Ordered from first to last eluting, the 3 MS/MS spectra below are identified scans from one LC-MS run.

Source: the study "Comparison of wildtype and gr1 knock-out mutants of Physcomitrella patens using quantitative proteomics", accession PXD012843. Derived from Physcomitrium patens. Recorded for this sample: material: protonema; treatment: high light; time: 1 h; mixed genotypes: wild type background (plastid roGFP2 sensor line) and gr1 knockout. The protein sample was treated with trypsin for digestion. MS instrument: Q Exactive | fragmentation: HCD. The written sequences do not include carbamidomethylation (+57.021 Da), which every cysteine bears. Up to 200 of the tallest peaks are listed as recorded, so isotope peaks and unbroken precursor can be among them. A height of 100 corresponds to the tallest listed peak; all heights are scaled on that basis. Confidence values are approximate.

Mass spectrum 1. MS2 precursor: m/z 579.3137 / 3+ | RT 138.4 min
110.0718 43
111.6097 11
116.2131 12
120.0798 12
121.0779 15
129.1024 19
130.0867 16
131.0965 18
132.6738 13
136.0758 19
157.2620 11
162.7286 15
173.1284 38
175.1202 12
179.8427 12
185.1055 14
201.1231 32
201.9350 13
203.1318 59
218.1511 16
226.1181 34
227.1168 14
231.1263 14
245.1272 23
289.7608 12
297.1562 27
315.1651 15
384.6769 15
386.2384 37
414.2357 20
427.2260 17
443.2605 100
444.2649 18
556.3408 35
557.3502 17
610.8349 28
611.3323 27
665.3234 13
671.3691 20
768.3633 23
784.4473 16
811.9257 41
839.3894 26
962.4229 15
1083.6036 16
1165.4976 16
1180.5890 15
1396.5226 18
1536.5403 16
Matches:
* ISDSIHDLALDIPQAK: fairly confident
Molecular formula: C76H126N20O26 | Error: +2.3 ppm | Explained intensity: 53%
Ion assignments: 443.2605 y4, 110.0718 imm. H, 811.9257 y15 2+, 173.1284 a2, 556.3408 y5, 226.1181 PQ internal, 201.1231 b2, 610.8349 y11 2+, 611.3323 y11 2+ isotope, 297.1562 PQA internal, 768.3633 b7, 671.3691 y6, 129.1024 y1-H2O, 444.2649 y4 isotope, 784.4473 y7, 130.0867 y1-NH3, 1083.6036 y10, 218.1511 y2, 384.6769 b7 2+, 1180.5890 b11

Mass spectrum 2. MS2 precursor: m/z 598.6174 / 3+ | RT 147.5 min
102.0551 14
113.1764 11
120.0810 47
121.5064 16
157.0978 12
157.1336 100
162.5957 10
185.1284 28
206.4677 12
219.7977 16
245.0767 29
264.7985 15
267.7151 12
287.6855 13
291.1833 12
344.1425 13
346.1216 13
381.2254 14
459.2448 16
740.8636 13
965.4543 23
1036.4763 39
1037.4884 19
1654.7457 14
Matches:
* ALETDEVAEYVDHFR: fairly confident
Molecular formula: C79H116N20O28 | Error: +2.0 ppm | Explained intensity: 67% | Source protein: NADH:flavin oxidoreductase/NADH oxidase N-terminal domain-containing protein (LOC112277486, A0A2K1IDL9)
Ion assignments: 157.1336 a2, 120.0810 imm. F, 1036.4763 y8, 245.0767 DE internal, 185.1284 b2, 965.4543 y7, 1037.4884 y8 isotope, 459.2448 y3, 102.0551 imm. E, 344.1425 DEV internal, 346.1216 ETD internal

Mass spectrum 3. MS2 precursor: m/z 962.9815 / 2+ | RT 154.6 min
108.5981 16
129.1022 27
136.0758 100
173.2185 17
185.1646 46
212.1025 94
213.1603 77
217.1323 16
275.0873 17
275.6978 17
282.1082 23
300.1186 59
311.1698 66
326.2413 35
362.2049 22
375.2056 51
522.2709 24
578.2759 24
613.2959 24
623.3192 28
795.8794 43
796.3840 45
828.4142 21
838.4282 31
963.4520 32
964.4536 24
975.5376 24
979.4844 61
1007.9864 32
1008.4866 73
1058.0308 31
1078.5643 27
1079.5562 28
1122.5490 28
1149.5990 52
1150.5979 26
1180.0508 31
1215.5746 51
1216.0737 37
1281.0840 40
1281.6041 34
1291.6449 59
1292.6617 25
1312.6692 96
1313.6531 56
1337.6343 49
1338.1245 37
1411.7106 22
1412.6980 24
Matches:
* TSNPNVYAVGDIATFPMK: fairly confident
Molecular formula: C86H133N21O27S | Error: +4.4 ppm | Explained intensity: 32%
Ion assignments: 136.0758 imm. Y, 1312.6692 y12, 311.1698 PNV internal, 979.4844 y9, 1149.5990 y11, 375.2056 y3, 623.3192 y5, 1078.5643 y10, 129.1022 y1-H2O, 1150.5979 y11 isotope, 613.2959 b6, 522.2709 y4, 1411.7106 y13